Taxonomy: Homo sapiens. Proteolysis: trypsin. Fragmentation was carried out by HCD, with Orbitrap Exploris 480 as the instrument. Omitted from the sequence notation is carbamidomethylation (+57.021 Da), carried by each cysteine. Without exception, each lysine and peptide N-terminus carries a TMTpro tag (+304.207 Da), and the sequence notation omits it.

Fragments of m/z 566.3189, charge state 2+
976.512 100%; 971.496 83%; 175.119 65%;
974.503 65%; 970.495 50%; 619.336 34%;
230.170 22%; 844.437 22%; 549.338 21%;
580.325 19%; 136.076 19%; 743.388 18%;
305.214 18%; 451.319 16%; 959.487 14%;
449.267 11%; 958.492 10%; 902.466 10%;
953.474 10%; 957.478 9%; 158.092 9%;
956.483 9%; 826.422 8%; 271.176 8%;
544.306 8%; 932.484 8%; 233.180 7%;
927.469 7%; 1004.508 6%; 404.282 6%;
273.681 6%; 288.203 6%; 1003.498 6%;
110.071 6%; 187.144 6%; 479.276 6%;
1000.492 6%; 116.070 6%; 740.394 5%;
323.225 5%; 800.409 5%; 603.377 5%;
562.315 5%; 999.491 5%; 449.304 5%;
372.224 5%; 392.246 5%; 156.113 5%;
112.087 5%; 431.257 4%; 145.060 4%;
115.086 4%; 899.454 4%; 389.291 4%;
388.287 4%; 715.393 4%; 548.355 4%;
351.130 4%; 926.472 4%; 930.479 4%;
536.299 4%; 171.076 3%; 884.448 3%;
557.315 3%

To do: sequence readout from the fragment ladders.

Neutral mass 1130.623 Da (precursor m/z 566.3189, 2+).

The y series goes from the C-terminus, and its starting value is water plus a proton (19.018):
y1 175.119: +156.101 = R
y2 288.203: +113.084 = L/I
y? 740.394: +452.191 = a gap, not read here
From: last y ion; to: whole peptide (MH+); difference: 391.24 = S with the terminal +304.21

b series | from N-terminus | start H+ (1.007):
b1 392.246: +391.239 = S with the terminal +304.21
b2 479.276: +87.030 = S
b3 580.325: +101.049 = T
b4 743.388: +163.063 = Y
b5 844.437: +101.049 = T
Going from the last b ion to the whole peptide (MH+ minus water): 269.18 = tentatively L/I + R, order unknown

Answer: the peptide is SSTYTLR, with calculated mass 1130.626 Da. Telling L from I takes more than these masses.

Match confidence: high
Assignments:
mz,ion
175.119,y1
288.203,y2
740.394,y6
392.246,b1
479.276,b2
580.325,b3
743.388,b4
844.437,b5
158.092,y1-NH3
271.176,y2-NH3
372.224,y3-NH3
562.315,b3-H2O
826.422,b5-H2O
715.393,a4
557.315,p-H2O++
112.087,imm(R-NH3)
136.076,imm(Y)
305.214,tag ion